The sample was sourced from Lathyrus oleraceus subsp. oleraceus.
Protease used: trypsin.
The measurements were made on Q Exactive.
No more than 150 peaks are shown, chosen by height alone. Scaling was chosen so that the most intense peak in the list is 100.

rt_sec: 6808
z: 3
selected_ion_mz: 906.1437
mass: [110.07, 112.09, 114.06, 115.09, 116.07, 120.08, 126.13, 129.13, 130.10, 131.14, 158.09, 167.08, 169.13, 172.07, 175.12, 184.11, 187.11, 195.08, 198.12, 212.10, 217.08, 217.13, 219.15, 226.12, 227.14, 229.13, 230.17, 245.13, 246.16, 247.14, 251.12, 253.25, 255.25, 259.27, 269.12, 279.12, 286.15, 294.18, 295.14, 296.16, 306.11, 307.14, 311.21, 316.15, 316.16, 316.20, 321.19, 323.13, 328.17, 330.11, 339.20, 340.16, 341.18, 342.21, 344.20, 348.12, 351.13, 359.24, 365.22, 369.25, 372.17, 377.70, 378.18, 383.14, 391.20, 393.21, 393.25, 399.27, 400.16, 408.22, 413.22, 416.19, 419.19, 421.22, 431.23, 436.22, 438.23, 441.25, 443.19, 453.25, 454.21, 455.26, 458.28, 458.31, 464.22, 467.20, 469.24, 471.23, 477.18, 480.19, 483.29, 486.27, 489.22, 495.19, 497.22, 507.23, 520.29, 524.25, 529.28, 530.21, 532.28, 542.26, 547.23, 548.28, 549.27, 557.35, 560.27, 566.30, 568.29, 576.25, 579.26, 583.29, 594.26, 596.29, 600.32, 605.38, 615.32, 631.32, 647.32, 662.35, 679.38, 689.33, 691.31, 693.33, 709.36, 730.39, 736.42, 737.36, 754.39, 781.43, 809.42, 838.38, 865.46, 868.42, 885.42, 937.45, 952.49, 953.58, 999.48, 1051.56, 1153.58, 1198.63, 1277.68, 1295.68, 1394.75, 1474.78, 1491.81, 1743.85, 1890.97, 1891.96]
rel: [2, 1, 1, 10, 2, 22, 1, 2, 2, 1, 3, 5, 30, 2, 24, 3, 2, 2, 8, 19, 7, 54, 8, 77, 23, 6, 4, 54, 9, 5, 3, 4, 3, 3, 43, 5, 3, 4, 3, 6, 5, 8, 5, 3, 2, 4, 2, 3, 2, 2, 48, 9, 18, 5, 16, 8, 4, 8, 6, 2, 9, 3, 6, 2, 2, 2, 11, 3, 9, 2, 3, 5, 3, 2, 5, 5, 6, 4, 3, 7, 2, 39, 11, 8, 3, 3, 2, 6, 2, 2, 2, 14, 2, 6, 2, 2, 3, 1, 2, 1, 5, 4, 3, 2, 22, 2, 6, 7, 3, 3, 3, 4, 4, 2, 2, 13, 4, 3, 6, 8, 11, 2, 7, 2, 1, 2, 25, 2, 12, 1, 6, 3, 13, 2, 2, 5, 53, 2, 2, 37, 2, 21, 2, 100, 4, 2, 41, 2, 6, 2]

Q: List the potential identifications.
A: [Acetyl]-ALNPQLFPNGMPVPFVSEMFVLAR
ID confidence: near certain, 99%

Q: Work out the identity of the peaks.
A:
| m/z | ion |
|---|---|
| 112.09 | R-NH3 immonium |
| 114.06 | b1 |
| 120.08 | F immonium |
| 126.13 | tag reporter |
| 129.13 | tag reporter |
| 131.14 | tag reporter |
| 158.09 | y1-NH3 |
| 172.07 | int NG |
| 175.12 | y1 |
| 184.11 | int NP-CO |
| 187.11 | int VS |
| 198.12 | int PQ-CO |
| 212.10 | int NP |
| 217.08 | int SE |
| 217.13 | int FP-CO |
| 219.15 | int FV-CO |
| 226.12 | int PQ |
| 227.14 | b2 |
| 229.13 | y2-NH3 |
| 245.13 | int FP |
| 246.16 | y2 |
| 247.14 | int FV |
| 251.12 | int MF-CO |
| 269.12 | int PNG |
| 279.12 | int MF |
| 294.18 | int PVP |
| 316.15 | int VSE |
| 328.17 | int MPV |
| 330.11 | int SEM-H2O |
| 339.20 | int PQL |
| 340.16 | int NPQ |
| 341.18 | b3 |
| 342.21 | y3-NH3 |
| 344.20 | int VPF |
| 348.12 | int SEM |
| 359.24 | y3 |
| 378.18 | int MFV |
| 400.16 | int PNGM |
| 416.19 | int FPNG |
| 431.23 | int PFVS |
| 438.23 | b4 |
| 441.25 | int PVPF |
| 453.25 | int LNPQ |
| 458.31 | y4 |
| 486.27 | int PQLF |
| 495.19 | int SEMF |
| 497.22 | int PNGMP |
| 507.23 | int EMFV |
| 548.28 | b5-H2O |
| 549.27 | b5-NH3 |
| 560.27 | int PFVSE |
| 566.30 | b5 |
| 596.29 | int PNGMPV |
| 605.38 | y5 |
| 662.35 | b6-NH3 |
| 679.38 | b6 |
| 691.31 | int PFVSEM |
| 736.42 | y6 |
| 809.42 | b7-NH3 |
| 865.46 | y7 |
| 952.49 | y8 |
| 1051.56 | y9 |
| 1198.63 | y10 |
| 1277.68 | y11-H2O |
| 1295.68 | y11 |
| 1394.75 | y12 |
| 1474.78 | y13-NH3 |
| 1491.81 | y13 |
| 1890.97 | y17 |
| 1891.96 | y17 isotope |

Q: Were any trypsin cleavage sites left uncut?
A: Missed sites: 0.

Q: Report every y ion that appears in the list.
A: y1, y2, y3, y4, y5, y6, y7, y8, y9, y10, y11, y12, y13 and y17.